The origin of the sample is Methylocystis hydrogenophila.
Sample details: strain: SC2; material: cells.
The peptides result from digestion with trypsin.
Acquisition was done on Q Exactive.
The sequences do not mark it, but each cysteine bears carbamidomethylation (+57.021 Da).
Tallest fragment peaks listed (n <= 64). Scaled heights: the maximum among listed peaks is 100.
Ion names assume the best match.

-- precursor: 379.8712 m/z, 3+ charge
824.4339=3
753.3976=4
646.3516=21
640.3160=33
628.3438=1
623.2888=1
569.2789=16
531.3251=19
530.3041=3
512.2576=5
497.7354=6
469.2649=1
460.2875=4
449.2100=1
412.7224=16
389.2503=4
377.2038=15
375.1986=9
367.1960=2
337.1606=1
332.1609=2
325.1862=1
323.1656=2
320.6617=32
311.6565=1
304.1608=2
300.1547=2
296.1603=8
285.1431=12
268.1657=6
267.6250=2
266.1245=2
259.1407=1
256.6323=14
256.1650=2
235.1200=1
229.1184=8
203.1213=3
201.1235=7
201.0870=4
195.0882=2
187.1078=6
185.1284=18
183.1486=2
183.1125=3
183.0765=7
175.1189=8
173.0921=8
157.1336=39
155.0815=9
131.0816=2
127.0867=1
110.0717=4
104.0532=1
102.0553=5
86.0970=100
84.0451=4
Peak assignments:
175.1189	y1
304.1608	y2
375.1986	y3
512.2576	y4
256.6323	y4^2
569.2789	y5
285.1431	y5^2
640.3160	y6
320.6617	y6^2
753.3976	y7
377.2038	y7^2
824.4339	y8
412.7224	y8^2
469.2649	y9^2
201.0870	b2
623.2888	y6-17
311.6565	y6-18^2
183.0765	b2-18
296.1603	b3-18
367.1960	b4-18
102.0553	a1
173.0921	a2
157.1336	int AI-28
185.1284	int AI
195.0882	int GH
256.1650	int AIA
266.1245	int AGH
337.1606	int AGHA
84.0451	imm. E-18
86.0970	imm. L/I
110.0717	imm. H
Leading candidate: EAIAIAGHAER
Chance of being right: 85%
Lower-ranked matches: EAIALAGHAER, probability 15%
The I/L forms fit the peaks equally well.
Modifications: none
Calculated monoisotopic mass: 1136.5938 Da
Cleavages seen: 9 of 10
Stretches of unproven order: E1-A2